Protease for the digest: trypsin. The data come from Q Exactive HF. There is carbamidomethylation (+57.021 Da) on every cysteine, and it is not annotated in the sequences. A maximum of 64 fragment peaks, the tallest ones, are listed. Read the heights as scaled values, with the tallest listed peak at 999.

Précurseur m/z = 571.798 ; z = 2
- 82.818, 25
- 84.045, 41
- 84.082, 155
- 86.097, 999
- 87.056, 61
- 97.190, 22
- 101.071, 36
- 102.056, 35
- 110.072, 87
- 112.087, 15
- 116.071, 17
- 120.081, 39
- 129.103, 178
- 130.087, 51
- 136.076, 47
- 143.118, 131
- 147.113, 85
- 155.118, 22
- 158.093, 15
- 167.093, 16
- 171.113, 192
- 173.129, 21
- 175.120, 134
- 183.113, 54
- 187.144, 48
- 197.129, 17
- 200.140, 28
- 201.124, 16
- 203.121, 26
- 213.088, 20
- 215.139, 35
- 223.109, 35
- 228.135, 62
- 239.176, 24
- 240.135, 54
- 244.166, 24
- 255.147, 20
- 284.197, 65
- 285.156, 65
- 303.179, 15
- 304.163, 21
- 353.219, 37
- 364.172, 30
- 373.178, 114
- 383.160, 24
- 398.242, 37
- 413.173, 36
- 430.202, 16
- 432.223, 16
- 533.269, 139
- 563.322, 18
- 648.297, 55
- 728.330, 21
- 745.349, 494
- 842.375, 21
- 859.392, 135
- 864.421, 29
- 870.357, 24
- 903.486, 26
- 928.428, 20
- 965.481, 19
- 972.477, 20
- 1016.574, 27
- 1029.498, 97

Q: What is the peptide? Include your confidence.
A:
#1 IGLNPDTQER, probability 99%

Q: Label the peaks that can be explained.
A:
ion	m/z
imm(E-H2O)	84.045
imm(L/I)	86.097
imm(N)	87.056
imm(Q)	101.071
imm(E)	102.056
imm(R-NH3)	112.087
a2	143.118
y1-NH3	158.093
b2	171.113
y1	175.120
LN-CO internal	200.140
PD internal	213.088
LN internal	228.135
b3	284.197
GLN internal	285.156
y2	304.163
y6-H2O++	364.172
y6++	373.178
b4	398.242
y7++	430.202
y3	432.223
y4	533.269
y5	648.297
y6-NH3	728.330
y6	745.349
y7	859.392
y8	972.477
y9	1029.498

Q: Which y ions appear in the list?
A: y1, y2, y3, y4, y5, y6, y7, y8 and y9.

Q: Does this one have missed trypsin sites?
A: Count: 0.

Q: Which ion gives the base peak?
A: That peak, m/z 86.097, is imm(L/I): the immonium ion of leucine or isoleucine.